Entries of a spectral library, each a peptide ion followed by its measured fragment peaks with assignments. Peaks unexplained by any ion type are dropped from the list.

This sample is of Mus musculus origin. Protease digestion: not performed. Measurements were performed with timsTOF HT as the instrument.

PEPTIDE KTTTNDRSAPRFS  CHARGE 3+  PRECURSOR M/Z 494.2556
	mass=410.725; relInt=20; ion=y7++
	mass=432.172; relInt=6; ion=int. TTND
	mass=468.232; relInt=6; ion=y8++
	mass=488.251; relInt=10; ion=b9++
	mass=488.260; relInt=3; ion=y4-H2O
	mass=488.581; relInt=29; ion=precursor-NH3+++
	mass=489.250; relInt=16; ion=y4-NH3
	mass=506.268; relInt=9; ion=y4
	mass=529.255; relInt=5; ion=b5-NH3
	mass=575.789; relInt=6; ion=y10++
	mass=617.789; relInt=6; ion=y11-NH3++
	mass=626.310; relInt=43; ion=y11++
	mass=633.318; relInt=3; ion=a6
	mass=661.315; relInt=3; ion=b6
	mass=667.830; relInt=16; ion=y12-H2O++
	mass=676.834; relInt=100; ion=y12++
Chance of being right: 0.99

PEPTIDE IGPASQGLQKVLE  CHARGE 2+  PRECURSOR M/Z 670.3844
	mass=261.143; relInt=41; ion=y2
	mass=356.225; relInt=8; ion=y6-H2O++
	mass=384.185; relInt=8; ion=int. PASQ
	mass=426.235; relInt=8; ion=b5
	mass=490.776; relInt=14; ion=b10++
	mass=536.288; relInt=16; ion=b6-H2O
	mass=540.314; relInt=100; ion=b11++
	mass=554.290; relInt=18; ion=b6
	mass=576.332; relInt=8; ion=y11-H2O++
	mass=583.316; relInt=19; ion=a7
	mass=585.333; relInt=90; ion=y11++
	mass=596.857; relInt=14; ion=b12++
	mass=598.351; relInt=10; ion=y5-H2O
	mass=611.318; relInt=11; ion=b7
	mass=613.840; relInt=19; ion=y12++
	mass=616.372; relInt=20; ion=y5
	mass=661.378; relInt=8; ion=precursor-H2O++
	mass=724.404; relInt=16; ion=b8
	mass=786.473; relInt=46; ion=y7
	mass=852.460; relInt=11; ion=b9
	mass=1001.556; relInt=28; ion=y9
	mass=1079.619; relInt=9; ion=b11
Chance of being right: 0.99

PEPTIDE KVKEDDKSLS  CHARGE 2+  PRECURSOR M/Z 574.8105
	mass=356.264; relInt=19; ion=b3
	mass=422.235; relInt=13; ion=b7++
	mass=456.741; relInt=35; ion=b8-H2O++
	mass=461.236; relInt=21; ion=y8++
	mass=510.764; relInt=13; ion=y9++
	mass=513.783; relInt=12; ion=b9-NH3++
	mass=522.288; relInt=100; ion=b9++
	mass=565.805; relInt=35; ion=precursor-H2O++
	mass=566.294; relInt=34; ion=precursor-NH3++
	mass=600.344; relInt=13; ion=b5
	mass=793.351; relInt=24; ion=y7
	mass=921.449; relInt=17; ion=y8
	mass=930.487; relInt=25; ion=b8
	mass=1020.515; relInt=30; ion=y9
Chance of being right: 0.99